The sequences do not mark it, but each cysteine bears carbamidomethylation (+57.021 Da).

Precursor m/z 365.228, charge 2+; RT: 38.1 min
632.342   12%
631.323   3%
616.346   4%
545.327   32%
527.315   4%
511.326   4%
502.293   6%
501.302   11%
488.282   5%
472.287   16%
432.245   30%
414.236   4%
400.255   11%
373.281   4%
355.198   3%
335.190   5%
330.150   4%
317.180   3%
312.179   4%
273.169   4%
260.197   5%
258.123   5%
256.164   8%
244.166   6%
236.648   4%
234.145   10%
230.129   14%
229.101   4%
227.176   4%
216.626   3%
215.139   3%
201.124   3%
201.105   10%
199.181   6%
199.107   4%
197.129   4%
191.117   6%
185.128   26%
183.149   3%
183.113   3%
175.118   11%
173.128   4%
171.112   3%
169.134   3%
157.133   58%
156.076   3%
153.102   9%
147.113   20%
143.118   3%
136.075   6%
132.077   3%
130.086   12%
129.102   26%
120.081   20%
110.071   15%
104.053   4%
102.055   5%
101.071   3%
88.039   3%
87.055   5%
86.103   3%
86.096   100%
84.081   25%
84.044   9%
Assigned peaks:
84.08 → K-NH3 immonium
86.10 → L/I immonium
129.10 → y(1)-H2O+
130.09 → y(1)-NH3+
147.11 → y(1)+
157.13 → a(2)+
171.11 → int(PT-CO)
185.13 → b(2)+
199.11 → int(PT)
199.18 → int(IL-CO)
216.63 → y(4)++
227.18 → int(IL)
234.15 → y(2)+
273.17 → y(5)++
317.18 → y(3)-H2O+
335.19 → y(3)+
414.24 → y(4)-H2O+
432.25 → y(4)+
527.32 → y(5)-H2O+
545.33 → y(5)+
Peptide candidates: {"AILPTSK": 0.99}
Chemical formula: C33H60N8O10 | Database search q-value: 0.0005 | Protein match: Phosphoglucomutase-2 (Pgm2, G3IFE7) | Residues: 542-548 | Organism: Cricetulus griseus | Precursor neutral mass: 728.441 Da | Order not fixed by the main ion series: A1-I2

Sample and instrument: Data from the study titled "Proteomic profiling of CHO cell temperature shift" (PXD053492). Taxon: Cricetulus griseus. Conditions of this sample: strain: CHO-K1 (monoclonal antibody producing); material: cells; medium: SFM-II; treatment: 37 °C (no shift). Protein digestion was performed with trypsin. Mass spectrometer: Orbitrap Eclipse. Fragmentation method: HCD.